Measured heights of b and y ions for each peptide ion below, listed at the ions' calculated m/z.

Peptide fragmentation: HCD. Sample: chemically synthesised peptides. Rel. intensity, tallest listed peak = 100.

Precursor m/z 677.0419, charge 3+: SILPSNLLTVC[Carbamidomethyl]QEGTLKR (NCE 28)
175.1190   2.0 y1,
201.1234   38.0 b2,
314.2074   8.0 b3,
496.2531   2.0 y8(2+),
545.7873   2.0 y9(2+),
574.3671   4.0 y5,
596.3112   3.0 y10(2+),
652.8532   7.0 y11(2+),
703.4097   3.0 y6,
709.3952   3.0 y12(2+),
766.4167   7.0 y13(2+),
809.9327   12.0 y14(2+),
831.4683   3.0 y7,
858.4591   100.0 y15(2+),
915.0011   35.0 y16(2+),
991.4990   8.0 y8,
1090.5674   4.0 y9,
1191.6150   9.0 y10,
1304.6991   4.0 y11

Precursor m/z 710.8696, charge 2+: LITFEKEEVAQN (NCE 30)
133.0608   57.0 y1,
227.1754   100.0 b2,
261.1194   53.0 y2,
328.2231   29.0 b3,
332.1565   30.0 y3,
431.2249   4.0 y4,
475.2915   3.0 b4,
495.7608   6.0 b8(2+),
545.2950   5.0 b9(2+),
560.2675   3.0 y5,
580.8135   3.0 b10(2+),
604.3341   13.0 b5,
654.3275   3.0 y11(2+),
689.3101   3.0 y6,
732.4291   5.0 b6,
817.4050   18.0 y7,
861.4716   11.0 b7,
946.4476   17.0 y8,
990.5142   44.0 b8,
1089.5826   37.0 b9,
1093.5160   20.0 y9,
1160.6198   30.0 b10,
1194.5637   62.0 y10,
1307.6478   3.0 y11

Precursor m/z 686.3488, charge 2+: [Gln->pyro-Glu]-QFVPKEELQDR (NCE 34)
175.1190   16.0 y1,
259.1077   3.0 b2,
290.1459   3.0 y2,
358.1761   2.0 b3,
418.2045   6.0 y3,
459.2380   19.0 y7(2+),
507.7644   100.0 y8(2+),
531.2885   13.0 y4,
557.2986   4.0 y9(2+),
660.3311   21.0 y5,
712.3665   2.0 b6,
789.3737   52.0 y6,
841.4091   3.0 b7,
917.4687   20.0 y7,
1014.5214   58.0 y8

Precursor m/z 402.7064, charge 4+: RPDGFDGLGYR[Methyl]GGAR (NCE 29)
175.1190   8.0 y1,
254.1611   9.0 b2,
344.6561   2.0 b6(2+),
347.1932   5.0 y6(2+),
360.1990   8.0 y4,
369.1881   14.0 b3,
375.7039   100.0 y7(2+),
426.2096   39.0 b4,
432.2459   13.0 y8(2+),
460.7567   53.0 y9(2+),
518.2701   35.0 y10(2+),
573.2780   15.0 b5,
688.3049   5.0 b6,
745.3264   15.0 b7

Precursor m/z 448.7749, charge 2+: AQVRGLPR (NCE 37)
175.1190   64.6 y1,
200.1030   100.0 b2,
272.1717   45.1 y2,
299.6928   13.4 y5(2+),
313.1927   2.4 b6(2+),
349.2270   18.3 y6(2+),
385.2558   8.5 y3,
413.2563   6.1 y7(2+),
442.2773   97.6 y4,
455.2725   17.1 b4,
512.2939   26.8 b5,
598.3784   31.7 y5,
625.3780   84.1 b6,
722.4308   11.0 b7

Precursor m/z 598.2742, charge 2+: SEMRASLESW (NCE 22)
205.0972   66.0 y1,
217.0819   17.0 b2,
292.1292   99.0 y2,
421.1718   10.0 y3,
452.7133   7.0 b8(2+),
490.2369   2.0 y8(2+),
496.2293   15.0 b9(2+),
504.2235   4.0 b4,
534.2559   3.0 y4,
575.2606   11.0 b5,
621.2878   1.0 y5,
662.2927   10.0 b6,
692.3250   2.0 y6,
775.3767   31.0 b7,
848.4261   3.0 y7,
904.4193   100.0 b8,
979.4666   16.0 y8,
991.4513   78.0 b9

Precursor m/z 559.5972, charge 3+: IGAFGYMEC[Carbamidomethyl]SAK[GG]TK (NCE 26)
147.1128   8.0 y1,
171.1128   37.0 b2,
242.1499   21.0 b3,
245.6528   1.0 y3(2+),
248.1605   22.0 y2,
281.1714   1.0 y4(2+),
324.6874   4.0 y5(2+),
389.2183   8.0 b4,
404.7027   27.0 y6(2+),
446.2398   7.0 b5,
469.2240   11.0 y7(2+),
490.2984   34.0 y3,
534.7443   21.0 y8(2+),
561.3355   38.0 y4,
609.3031   36.0 b6,
616.2759   13.0 y9(2+),
644.7867   31.0 y10(2+),
648.3675   82.0 y5,
718.3209   52.0 y11(2+),
740.3436   19.0 b7,
753.8394   40.0 y12(2+),
782.3502   100.0 y13(2+),
808.3982   81.0 y6,
869.3862   14.0 b8,
937.4407   55.0 y7,
1029.4169   3.0 b9,
1068.4812   30.0 y8,
1187.4860   1.0 b11,
1231.5446   7.0 y9,
1288.5660   10.0 y10